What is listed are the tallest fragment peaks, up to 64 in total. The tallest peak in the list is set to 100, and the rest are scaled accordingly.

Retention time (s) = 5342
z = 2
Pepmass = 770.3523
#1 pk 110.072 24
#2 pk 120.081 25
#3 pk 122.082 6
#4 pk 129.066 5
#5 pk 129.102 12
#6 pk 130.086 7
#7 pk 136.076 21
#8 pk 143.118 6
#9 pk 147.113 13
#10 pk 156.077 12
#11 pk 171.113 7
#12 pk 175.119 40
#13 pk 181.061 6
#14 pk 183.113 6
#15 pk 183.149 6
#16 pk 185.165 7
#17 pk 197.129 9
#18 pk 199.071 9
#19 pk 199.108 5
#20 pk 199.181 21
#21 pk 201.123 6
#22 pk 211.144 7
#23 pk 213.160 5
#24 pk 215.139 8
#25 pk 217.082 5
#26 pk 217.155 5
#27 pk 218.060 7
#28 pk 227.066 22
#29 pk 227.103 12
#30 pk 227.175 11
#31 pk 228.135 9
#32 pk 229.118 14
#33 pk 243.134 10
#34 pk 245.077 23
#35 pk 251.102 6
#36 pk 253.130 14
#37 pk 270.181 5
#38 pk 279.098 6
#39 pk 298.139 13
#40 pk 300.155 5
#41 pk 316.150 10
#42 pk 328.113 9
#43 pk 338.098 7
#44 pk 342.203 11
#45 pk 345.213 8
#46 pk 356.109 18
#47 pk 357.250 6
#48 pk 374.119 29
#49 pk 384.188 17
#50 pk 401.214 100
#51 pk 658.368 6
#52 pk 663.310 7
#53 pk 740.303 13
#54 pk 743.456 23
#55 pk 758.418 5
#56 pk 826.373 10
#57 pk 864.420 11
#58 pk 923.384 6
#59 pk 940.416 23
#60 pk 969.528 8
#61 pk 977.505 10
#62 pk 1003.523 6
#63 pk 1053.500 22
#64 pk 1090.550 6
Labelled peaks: 401.21 y3, 175.12 y1, 374.12 b3, 120.08 Imm-F, 245.08 b2, 940.42 y7, 227.07 b2-H2O, 1053.50 y8, 199.18 internal-II-CO, 136.08 Imm-Y, 356.11 b3-H2O, 384.19 y3-NH3, 227.10 internal-PE, 227.18 internal-II, 826.37 y6, 243.13 internal-EI, 228.14 internal-IN, 215.14 internal-EI-CO, 663.31 y5, 923.38 y7-NH3, 199.11 internal-PE-CO, 217.08 a2
Best hit: EDEIINYFDPER
Confidence in the match: 99%
PTMs: none | Formula: C68H98N16O25 | Matched intensity: 55% | Backbone bonds with an ion: 8 of 11 | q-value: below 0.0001 | Neutral mass: 1538.690 Da | Residues the ladder does not order: E1-D2, F8-D9, P10-E11

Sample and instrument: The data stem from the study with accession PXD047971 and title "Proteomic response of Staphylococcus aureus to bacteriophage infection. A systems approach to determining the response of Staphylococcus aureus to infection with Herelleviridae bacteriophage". The sample under study is from Staphylococcus aureus. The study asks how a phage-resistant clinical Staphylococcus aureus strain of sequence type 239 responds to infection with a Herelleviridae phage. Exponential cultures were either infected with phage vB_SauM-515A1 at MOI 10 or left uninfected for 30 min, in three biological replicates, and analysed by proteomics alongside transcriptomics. Conditions of this sample: strain: SA191REV (sequence type 239); material: cells; medium: LB. The protease here was trypsin. The data come from Q Exactive HF.